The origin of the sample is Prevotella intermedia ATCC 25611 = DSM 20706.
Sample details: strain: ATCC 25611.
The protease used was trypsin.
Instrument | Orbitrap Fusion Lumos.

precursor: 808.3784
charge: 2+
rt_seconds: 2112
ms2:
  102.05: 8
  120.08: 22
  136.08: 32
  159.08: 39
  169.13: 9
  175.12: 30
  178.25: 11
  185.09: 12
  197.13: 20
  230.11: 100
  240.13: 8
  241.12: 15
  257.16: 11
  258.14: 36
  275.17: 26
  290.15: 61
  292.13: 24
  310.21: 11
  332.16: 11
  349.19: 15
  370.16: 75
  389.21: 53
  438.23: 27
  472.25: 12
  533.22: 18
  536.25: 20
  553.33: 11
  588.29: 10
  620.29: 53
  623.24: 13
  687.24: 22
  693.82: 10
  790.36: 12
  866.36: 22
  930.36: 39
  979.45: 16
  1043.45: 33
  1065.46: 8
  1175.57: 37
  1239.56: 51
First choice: SAAFPVIKDC(+47.98)M(+15.99)VDR [90%]
Molecular formula: C67H110N18O24S2 | Precursor error: +2.5 ppm | Cleavages seen: 10 of 13 | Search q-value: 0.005 | Precursor neutral mass: 1614.742 Da | Order not shown by the fragments: S1-A2, P5-V6, K8-D9
Assignments:
| m/z | ion |
|---|---|
| 120.08 | imm(F) |
| 159.08 | b2 |
| 169.13 | internal-PV-CO |
| 175.12 | y1 |
| 197.13 | internal-PV |
| 230.11 | b3 |
| 290.15 | y2 |
| 310.21 | internal-PVI |
| 389.21 | y3 |
| 472.25 | y4-CH4SO |
| 536.25 | y4 |
| 553.33 | internal-PVIKD |
| 588.29 | y10-CH4SO^2+ |
| 620.29 | y10^2+ |
| 623.24 | y5-CH4SO |
| 687.24 | y5 |
| 693.82 | y11^2+ |
| 866.36 | y7-CH4SO |
| 930.36 | y7 |
| 979.45 | y8-CH4SO |
| 1043.45 | y8 |
| 1175.57 | y10-CH4SO |
| 1239.56 | y10 |